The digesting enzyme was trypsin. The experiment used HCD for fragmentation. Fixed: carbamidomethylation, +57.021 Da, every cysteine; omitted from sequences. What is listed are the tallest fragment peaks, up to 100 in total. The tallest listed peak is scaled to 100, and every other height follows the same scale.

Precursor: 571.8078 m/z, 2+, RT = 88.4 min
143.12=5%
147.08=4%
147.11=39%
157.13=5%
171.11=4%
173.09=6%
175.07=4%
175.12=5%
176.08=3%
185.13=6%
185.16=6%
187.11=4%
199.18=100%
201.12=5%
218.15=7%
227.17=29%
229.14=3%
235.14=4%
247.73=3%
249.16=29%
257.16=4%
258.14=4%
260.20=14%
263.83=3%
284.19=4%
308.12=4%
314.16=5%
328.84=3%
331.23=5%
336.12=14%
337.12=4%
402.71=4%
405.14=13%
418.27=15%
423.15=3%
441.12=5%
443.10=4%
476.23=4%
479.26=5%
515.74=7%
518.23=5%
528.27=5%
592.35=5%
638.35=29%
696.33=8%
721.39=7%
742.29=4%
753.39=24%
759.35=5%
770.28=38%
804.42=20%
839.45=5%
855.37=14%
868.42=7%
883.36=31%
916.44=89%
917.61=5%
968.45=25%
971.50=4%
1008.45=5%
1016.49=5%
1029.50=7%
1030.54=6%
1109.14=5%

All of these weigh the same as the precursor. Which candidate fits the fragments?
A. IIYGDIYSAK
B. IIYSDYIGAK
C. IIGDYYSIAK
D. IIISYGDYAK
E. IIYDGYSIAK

E (IIYDGYSIAK).

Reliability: 0.99
Marked peaks:
  147.11 y1
  157.13 internal-IA-CO
  185.13 internal-IA
  199.18 a2
  201.12 y2-NH3
  218.15 y2
  227.17 b2
  308.12 internal-GYS
  331.23 y3
  336.12 internal-YDG
  418.27 y4
  423.15 internal-DGYS
  638.35 y6
  753.39 y7
  916.44 y8